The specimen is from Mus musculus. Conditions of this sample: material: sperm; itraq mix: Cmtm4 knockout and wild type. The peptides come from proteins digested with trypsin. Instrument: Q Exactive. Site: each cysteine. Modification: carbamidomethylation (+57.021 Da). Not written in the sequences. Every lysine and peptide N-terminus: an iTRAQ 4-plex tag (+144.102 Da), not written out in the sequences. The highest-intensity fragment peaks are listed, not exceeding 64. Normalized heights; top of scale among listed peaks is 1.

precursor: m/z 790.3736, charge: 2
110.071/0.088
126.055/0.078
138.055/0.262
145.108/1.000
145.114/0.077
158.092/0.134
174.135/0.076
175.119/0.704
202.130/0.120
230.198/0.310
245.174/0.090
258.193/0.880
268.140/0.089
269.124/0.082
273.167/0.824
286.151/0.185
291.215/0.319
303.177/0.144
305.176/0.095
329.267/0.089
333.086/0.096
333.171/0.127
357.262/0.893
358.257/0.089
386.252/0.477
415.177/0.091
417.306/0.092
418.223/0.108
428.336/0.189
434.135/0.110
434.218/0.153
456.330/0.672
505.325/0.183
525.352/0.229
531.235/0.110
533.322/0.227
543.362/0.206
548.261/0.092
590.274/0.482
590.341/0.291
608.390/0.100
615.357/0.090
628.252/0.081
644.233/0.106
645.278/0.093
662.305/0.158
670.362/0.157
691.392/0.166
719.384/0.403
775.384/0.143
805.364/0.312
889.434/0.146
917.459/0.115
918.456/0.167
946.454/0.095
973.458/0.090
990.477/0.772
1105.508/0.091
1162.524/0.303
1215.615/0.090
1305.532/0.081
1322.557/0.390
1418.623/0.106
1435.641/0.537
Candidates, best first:
  LCGDTNLNNMQR (0.99)
Modified residues: only the fixed ones
Elemental formula: C59[13C]3H106N21[15N]O22S2
Precursor mass error: -2.4 ppm
Matched intensity: 47%
Bond coverage: 11 of 11
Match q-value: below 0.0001
Source protein: Importin-5 (Ipo5, Q8BKC5)
Organism: Mus musculus
Fragment assignments: {"tag ion": 145.108, "b1": 258.193, "y8": 990.477, "y1": 175.119, "b4": 590.274, "y11": 1322.557, "b6": 805.364, "a1": 230.198, "y10": 1162.524, "y2-NH3": 286.151, "b7": 918.456, "y5": 662.305, "y3": 434.218, "y7": 889.434, "y2": 303.177, "y6": 775.384, "y1-NH3": 158.092, "y4-NH3": 531.235, "internal CGDT": 434.135, "b2": 418.223, "internal CGD": 333.086, "y5-NH3": 645.278, "y4": 548.261, "y9": 1105.508, "y8-NH3": 973.458, "y11-NH3": 1305.532}